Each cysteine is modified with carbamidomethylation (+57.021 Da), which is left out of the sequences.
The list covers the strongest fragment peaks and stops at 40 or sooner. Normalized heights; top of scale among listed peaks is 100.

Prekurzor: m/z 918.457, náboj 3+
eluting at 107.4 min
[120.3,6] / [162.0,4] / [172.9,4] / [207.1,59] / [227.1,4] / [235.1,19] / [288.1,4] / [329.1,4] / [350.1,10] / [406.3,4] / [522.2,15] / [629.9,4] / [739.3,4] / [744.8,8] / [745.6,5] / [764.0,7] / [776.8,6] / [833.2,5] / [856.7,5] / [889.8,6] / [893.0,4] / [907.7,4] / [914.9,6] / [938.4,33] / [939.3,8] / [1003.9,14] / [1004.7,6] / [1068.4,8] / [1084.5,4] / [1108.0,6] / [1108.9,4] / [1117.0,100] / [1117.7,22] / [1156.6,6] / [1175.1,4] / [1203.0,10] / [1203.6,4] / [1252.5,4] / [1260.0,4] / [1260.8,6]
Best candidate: SFDGDPEMPLLWYLRDELGLTGTK
P(correct): 0.90
PTMs: none | Calculated monoisotopic mass: 2752.3418 Da | Intensity explained: 66% | Bonds covered: 7 of 23 | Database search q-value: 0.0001 | Order not shown by the fragments: S1-F2, G4-D5, P9-L20, T21-K24
Annotated peaks: 1117.0 is y19 2+, 207.1 is a2, 938.4 is y16 2+, 235.1 is b2, 522.2 is b5, 1003.9 is y17 2+, 350.1 is b3, 1203.0 is y21 2+, 744.8 is y19 3+, 1068.4 is y18 2+, 120.3 is immonium F, 1260.0 is y22 2+, 406.3 is y4

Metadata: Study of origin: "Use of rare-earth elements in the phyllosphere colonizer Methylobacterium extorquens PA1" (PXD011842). This sample is of Methylorubrum extorquens PA1 origin. Recorded for this sample: strain: PA1; material: bacterial cells. Protein digestion was performed with trypsin. Which instrument and fragmentation? Orbitrap Fusion and HCD. Fragment m/z values are accurate only to about 0.5.